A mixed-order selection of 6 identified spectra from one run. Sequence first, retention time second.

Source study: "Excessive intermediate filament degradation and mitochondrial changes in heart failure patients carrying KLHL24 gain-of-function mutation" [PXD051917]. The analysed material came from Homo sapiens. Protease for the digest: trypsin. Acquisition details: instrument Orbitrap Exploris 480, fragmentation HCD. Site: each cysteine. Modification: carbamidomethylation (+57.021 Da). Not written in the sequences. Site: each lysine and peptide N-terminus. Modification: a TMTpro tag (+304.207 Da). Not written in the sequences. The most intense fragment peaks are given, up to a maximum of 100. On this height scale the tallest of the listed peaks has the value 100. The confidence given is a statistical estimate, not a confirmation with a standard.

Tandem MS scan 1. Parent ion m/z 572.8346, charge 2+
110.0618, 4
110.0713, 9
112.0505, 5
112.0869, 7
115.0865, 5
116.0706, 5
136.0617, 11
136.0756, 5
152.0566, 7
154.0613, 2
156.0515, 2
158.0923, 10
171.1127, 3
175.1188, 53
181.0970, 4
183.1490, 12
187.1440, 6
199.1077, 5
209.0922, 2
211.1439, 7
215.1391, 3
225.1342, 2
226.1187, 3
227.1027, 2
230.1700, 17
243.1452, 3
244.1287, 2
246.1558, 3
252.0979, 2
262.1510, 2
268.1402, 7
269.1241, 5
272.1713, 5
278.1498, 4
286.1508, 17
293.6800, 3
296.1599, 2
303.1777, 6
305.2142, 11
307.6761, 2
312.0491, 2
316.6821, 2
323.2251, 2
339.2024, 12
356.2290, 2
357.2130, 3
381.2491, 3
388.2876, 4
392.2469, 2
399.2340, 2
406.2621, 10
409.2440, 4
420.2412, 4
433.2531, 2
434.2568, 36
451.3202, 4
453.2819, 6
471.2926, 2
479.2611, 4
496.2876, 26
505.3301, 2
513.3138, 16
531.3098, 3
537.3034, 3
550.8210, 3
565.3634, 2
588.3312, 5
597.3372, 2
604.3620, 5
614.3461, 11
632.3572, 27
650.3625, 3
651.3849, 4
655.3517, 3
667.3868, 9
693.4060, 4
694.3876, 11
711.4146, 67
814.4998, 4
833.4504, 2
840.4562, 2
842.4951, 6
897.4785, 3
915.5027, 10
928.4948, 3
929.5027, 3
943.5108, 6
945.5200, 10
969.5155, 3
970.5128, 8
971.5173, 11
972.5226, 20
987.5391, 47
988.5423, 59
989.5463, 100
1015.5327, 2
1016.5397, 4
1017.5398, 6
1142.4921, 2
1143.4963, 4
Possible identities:
1. EPTPIQR	0.95
Assigned peaks:
175.1188 y1
303.1777 y2
513.3138 y4
711.4146 y6
434.2568 b1
531.3098 b2
632.3572 b3
842.4951 b5
158.0923 y1-NH3
286.1508 y2-NH3
399.2340 y3-NH3
496.2876 y4-NH3
597.3372 y5-NH3
693.4060 y6-H2O
694.3876 y6-NH3
614.3461 b3-H2O
406.2621 a1
604.3620 a3
814.4998 a5
278.1498 internal PTP-H2O
296.1599 internal PTP
339.2024 internal PIQ
409.2440 internal PTPI
537.3034 internal PTPIQ
112.0869 imm(R-NH3)
305.2142 tag ion
Retention time: 55.9 min

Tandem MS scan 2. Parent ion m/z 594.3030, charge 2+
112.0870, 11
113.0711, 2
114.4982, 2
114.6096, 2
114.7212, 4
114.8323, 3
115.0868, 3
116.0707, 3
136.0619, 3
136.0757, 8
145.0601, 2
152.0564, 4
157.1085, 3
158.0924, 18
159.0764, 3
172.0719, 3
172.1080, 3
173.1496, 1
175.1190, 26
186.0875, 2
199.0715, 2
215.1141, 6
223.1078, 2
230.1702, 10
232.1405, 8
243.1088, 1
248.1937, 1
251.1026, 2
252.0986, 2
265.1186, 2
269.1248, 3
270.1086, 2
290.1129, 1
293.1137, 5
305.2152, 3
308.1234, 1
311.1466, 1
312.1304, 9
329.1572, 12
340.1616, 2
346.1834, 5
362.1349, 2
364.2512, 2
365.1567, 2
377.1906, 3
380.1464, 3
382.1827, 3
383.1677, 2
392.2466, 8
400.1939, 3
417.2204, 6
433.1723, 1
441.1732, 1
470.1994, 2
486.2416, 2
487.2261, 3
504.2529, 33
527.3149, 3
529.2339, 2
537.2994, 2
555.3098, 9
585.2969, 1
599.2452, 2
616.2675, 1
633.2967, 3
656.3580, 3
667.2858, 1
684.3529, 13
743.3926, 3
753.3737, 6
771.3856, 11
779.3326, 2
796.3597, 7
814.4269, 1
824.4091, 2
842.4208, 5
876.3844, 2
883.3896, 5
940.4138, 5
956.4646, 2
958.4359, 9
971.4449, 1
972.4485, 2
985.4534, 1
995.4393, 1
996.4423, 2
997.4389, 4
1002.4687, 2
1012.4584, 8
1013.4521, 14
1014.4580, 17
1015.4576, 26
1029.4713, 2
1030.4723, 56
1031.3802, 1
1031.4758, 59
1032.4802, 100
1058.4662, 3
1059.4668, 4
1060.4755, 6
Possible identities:
1. SYESANGR	0.99
Assigned peaks:
175.1190 y1
232.1405 y2
346.1834 y3
417.2204 y4
504.2529 y5
633.2967 y6
796.3597 y7
392.2466 b1
555.3098 b2
684.3529 b3
771.3856 b4
842.4208 b5
956.4646 b6
157.1085 y1-H2O
158.0924 y1-NH3
215.1141 y2-NH3
329.1572 y3-NH3
400.1939 y4-NH3
486.2416 y5-H2O
487.2261 y5-NH3
616.2675 y6-NH3
779.3326 y7-NH3
537.2994 b2-H2O
753.3737 b4-H2O
824.4091 b5-H2O
364.2512 a1
527.3149 a2
656.3580 a3
743.3926 a4
814.4269 a5
585.2969 p-H2O 2+
243.1088 internal ANG
362.1349 internal YES-H2O
380.1464 internal YES
112.0870 imm(R-NH3)
136.0757 imm(Y)
305.2152 tag ion
Retention time: 39.7 min

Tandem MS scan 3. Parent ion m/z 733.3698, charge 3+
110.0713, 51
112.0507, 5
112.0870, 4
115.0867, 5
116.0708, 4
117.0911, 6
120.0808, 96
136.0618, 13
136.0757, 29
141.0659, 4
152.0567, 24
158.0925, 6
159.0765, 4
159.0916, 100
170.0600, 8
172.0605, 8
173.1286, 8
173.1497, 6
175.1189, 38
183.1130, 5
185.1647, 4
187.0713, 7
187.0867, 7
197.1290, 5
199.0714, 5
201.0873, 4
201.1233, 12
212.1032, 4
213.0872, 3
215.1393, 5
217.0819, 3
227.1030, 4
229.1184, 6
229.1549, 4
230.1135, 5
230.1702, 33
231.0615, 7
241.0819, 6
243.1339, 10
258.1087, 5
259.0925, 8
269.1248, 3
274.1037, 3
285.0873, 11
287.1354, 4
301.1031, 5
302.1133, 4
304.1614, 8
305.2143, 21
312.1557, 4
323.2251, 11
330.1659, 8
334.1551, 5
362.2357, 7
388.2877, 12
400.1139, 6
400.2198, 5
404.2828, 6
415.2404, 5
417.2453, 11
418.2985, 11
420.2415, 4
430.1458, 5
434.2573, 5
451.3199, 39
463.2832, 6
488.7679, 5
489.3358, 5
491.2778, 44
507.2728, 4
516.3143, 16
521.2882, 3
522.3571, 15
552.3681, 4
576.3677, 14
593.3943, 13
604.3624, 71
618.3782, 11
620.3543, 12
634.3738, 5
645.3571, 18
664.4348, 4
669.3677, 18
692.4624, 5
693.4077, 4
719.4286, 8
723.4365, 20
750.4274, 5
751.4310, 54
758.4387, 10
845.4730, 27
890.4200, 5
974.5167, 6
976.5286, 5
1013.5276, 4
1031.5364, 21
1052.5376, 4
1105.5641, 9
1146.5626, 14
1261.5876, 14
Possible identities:
1. GELFWDDGESLEVLER	0.99
Assigned peaks:
175.1189 y1
304.1614 y2
417.2453 y3
516.3143 y4
645.3571 y5
758.4387 y6
845.4730 y7
974.5167 y8
1031.5364 y9
1146.5626 y10
1261.5876 y11
362.2357 b1
491.2778 b2
604.3624 b3
751.4310 b4
1052.5376 b6
158.0925 y1-NH3
287.1354 y2-NH3
400.2198 y3-NH3
1013.5276 y9-H2O
463.2832 a2
576.3677 a3
723.4365 a4
159.0765 internal GE-CO
173.1286 internal SL-CO
183.1130 internal SL-H2O
187.0713 internal GE
199.0714 internal ES-H2O
201.1233 internal SL
215.1393 internal EL-CO
217.0819 internal ES
229.1184 internal EV
231.0615 internal DD
243.1339 internal EL
274.1037 internal GES
302.1133 internal WD
312.1557 internal ESL-H2O
330.1659 internal ESL
334.1551 internal FW
112.0870 imm(R-NH3)
120.0808 imm(F)
159.0916 imm(W)
305.2143 tag ion
Retention time: 123.4 min

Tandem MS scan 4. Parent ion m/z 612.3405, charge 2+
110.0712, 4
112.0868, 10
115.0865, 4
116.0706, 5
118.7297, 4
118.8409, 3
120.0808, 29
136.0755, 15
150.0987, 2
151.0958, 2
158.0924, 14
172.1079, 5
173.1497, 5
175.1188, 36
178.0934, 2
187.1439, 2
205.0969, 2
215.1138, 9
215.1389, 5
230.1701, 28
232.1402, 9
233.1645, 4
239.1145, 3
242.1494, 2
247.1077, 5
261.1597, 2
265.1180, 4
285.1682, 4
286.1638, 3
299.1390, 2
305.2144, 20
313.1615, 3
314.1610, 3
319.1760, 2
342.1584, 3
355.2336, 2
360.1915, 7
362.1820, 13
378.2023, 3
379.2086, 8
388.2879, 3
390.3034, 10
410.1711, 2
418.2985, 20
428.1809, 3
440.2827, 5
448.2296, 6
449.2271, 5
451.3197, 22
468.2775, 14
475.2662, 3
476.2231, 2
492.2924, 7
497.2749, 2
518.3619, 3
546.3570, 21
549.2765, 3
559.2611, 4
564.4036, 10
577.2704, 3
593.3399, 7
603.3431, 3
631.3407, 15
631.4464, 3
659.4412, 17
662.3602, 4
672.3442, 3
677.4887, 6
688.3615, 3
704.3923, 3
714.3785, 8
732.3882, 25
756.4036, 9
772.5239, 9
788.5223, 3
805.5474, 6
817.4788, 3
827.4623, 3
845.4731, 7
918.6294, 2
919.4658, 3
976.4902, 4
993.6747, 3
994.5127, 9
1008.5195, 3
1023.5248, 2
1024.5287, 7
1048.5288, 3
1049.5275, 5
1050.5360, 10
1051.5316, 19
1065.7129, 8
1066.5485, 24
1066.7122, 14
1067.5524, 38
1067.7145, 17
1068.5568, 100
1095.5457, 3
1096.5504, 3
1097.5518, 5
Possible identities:
1. YYTLFGR	0.99
Assigned peaks:
175.1188 y1
232.1402 y2
379.2086 y3
492.2924 y4
593.3399 y5
756.4036 y6
468.2775 b1
631.3407 b2
732.3882 b3
845.4731 b4
158.0924 y1-NH3
215.1138 y2-NH3
362.1820 y3-NH3
475.2662 y4-NH3
714.3785 b3-H2O
827.4623 b4-H2O
440.2827 a1
704.3923 a3
817.4788 a4
360.1915 internal YTL-H2O
378.2023 internal YTL
112.0868 imm(R-NH3)
120.0808 imm(F)
136.0755 imm(Y)
305.2144 tag ion
Retention time: 97.5 min

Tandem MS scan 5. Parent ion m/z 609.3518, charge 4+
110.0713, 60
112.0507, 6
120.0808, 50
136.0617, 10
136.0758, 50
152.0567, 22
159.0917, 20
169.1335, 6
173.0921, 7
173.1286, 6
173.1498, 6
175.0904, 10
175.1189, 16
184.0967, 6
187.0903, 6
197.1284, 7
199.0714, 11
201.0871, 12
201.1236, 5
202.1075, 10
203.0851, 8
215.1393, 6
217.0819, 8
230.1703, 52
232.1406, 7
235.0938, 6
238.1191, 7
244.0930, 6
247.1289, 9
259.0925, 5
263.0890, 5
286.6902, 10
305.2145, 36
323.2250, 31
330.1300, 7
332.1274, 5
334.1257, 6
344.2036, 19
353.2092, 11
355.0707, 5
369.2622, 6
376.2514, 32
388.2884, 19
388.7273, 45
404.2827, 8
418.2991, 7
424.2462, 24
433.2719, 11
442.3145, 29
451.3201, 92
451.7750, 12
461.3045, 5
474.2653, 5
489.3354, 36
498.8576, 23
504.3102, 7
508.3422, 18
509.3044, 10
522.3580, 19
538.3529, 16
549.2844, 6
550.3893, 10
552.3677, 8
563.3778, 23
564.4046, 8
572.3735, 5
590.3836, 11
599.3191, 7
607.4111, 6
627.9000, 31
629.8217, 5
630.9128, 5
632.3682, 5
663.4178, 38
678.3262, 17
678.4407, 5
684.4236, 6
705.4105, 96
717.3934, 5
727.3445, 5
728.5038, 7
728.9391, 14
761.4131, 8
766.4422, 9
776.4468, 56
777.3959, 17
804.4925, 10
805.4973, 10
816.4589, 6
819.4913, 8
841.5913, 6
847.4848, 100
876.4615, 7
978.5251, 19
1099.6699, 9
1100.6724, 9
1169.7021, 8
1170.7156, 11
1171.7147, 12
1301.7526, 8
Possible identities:
1. AITDAAMMAEELKK	0.99
Assigned peaks:
451.3201 y1
442.3145 y2 2+
498.8576 y3 2+
563.3778 y4 2+
627.9000 y5 2+
663.4178 y6 2+
728.9391 y7 2+
376.2514 b1
489.3354 b2
590.3836 b3
705.4105 b4
776.4468 b5
847.4848 b6
978.5251 b7
572.3735 b3-H2O
819.4913 a6
330.1300 internal AEE
332.1274 internal MAE
334.1257 internal AMM
305.2145 tag ion
Retention time: 115.7 min

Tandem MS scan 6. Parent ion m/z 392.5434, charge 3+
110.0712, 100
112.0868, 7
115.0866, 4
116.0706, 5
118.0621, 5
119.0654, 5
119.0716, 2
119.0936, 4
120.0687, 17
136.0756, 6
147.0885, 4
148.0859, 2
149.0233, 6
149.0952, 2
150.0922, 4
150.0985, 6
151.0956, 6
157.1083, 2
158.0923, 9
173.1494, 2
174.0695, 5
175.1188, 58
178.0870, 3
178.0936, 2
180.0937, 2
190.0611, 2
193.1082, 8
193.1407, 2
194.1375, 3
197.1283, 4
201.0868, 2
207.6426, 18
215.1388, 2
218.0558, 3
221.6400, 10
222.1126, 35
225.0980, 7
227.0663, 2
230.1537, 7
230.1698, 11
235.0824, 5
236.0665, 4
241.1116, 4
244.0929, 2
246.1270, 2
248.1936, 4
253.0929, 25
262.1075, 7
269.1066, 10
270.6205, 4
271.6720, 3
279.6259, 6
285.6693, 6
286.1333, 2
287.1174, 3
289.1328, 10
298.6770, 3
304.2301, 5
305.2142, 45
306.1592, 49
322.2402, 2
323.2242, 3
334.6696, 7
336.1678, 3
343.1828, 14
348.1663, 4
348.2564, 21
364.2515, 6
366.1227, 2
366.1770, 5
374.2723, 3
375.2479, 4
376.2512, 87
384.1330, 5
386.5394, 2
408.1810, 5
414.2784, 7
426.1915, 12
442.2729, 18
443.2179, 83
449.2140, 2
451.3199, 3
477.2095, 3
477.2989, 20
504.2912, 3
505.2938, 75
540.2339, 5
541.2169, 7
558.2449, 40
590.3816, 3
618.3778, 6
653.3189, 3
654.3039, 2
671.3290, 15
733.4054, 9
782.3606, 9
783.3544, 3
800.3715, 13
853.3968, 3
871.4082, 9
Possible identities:
1. AELDHMR	0.99
Assigned peaks:
175.1188 y1
306.1592 y2
443.2179 y3
222.1126 y3 2+
558.2449 y4
279.6259 y4 2+
671.3290 y5
336.1678 y5 2+
800.3715 y6
376.2512 b1
505.2938 b2
618.3778 b3
733.4054 b4
157.1083 y1-H2O
158.0923 y1-NH3
289.1328 y2-NH3
426.1915 y3-NH3
540.2339 y4-H2O
541.2169 y4-NH3
270.6205 y4-H2O 2+
653.3189 y5-H2O
654.3039 y5-NH3
782.3606 y6-H2O
348.2564 a1
477.2989 a2
590.3816 a3
386.5394 p-H2O 3+
225.0980 internal DH-CO
241.1116 internal HM-CO
253.0929 internal DH
269.1066 internal HM
366.1770 internal LDH
384.1330 internal DHM
110.0712 imm(H)
112.0868 imm(R-NH3)
305.2142 tag ion
Retention time: 56.1 min